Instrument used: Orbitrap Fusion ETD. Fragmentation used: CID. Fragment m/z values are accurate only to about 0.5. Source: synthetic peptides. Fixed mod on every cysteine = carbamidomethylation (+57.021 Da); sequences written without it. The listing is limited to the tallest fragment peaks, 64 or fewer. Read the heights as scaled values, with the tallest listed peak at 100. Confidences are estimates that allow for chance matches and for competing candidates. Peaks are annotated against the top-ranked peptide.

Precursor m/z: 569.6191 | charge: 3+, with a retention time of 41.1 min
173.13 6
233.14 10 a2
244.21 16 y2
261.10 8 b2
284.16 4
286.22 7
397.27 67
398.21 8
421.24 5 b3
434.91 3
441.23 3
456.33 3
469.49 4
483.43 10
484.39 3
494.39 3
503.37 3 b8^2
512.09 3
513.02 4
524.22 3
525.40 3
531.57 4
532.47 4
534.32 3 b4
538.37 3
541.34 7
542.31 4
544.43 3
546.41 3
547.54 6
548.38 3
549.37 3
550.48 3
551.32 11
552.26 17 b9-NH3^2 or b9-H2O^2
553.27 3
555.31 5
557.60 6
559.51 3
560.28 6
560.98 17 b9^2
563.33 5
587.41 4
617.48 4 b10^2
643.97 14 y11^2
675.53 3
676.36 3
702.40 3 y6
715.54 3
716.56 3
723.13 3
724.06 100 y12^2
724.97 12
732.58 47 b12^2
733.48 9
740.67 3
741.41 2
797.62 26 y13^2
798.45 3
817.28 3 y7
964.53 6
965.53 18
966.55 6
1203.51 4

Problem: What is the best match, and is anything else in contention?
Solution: IFCIRISDDIDDPK
Match confidence: 99%